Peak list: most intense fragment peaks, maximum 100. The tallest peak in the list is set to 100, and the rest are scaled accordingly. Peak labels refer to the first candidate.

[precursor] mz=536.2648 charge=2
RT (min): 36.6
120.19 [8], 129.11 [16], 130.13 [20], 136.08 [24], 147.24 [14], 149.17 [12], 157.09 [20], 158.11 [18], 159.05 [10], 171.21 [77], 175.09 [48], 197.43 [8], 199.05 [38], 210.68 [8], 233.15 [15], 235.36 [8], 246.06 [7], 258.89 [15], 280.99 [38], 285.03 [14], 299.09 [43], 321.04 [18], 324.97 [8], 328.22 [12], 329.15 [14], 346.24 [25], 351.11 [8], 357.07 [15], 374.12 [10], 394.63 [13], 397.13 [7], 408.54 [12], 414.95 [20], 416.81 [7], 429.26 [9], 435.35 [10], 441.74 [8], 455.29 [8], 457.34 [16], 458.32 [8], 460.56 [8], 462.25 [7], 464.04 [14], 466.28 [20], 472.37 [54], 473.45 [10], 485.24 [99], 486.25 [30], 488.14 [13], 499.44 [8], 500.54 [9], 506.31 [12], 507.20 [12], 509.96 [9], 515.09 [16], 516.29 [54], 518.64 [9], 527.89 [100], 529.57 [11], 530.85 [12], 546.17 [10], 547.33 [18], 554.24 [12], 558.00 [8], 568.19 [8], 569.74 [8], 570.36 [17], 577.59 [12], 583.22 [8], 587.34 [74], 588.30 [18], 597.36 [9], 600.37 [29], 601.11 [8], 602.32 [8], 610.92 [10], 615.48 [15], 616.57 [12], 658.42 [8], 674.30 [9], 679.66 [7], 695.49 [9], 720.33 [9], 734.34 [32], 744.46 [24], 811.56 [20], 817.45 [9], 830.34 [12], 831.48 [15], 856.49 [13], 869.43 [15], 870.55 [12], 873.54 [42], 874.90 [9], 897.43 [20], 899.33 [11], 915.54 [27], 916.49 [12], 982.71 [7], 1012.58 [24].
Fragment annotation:
mz,ion
175.09,y1
485.24,y3
600.37,y4
414.95,y6 2+
915.54,y7
357.07,b3
472.37,b4
587.34,b5
734.34,b6
897.43,b7
157.09,y1-H2O
455.29,b4-NH3
570.36,b5-NH3
129.11,a1
329.15,a3
120.19,Imm-F
136.08,Imm-Y
473.45,b4 isotope
486.25,y3 isotope
588.30,b5 isotope
916.49,y7 isotope
Rank 1: RSLDDFYR
Estimated probability: 0.99
Elemental formula: C47H70N14O15
Mass error: +0.5 ppm
Share of listed intensity explained: 33%
Bond coverage: 7 of 7
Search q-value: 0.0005
Neutral mass: 1070.515 Da

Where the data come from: The analysed material came from Methylorubrum extorquens PA1. Sample conditions: strain: PA1; material: bacterial cells; setting: in planta (Arabidopsis thaliana phyllosphere). Digestion enzyme: trypsin. Acquired on Orbitrap Fusion with HCD. Expect fragment mass errors of up to 0.5 m/z.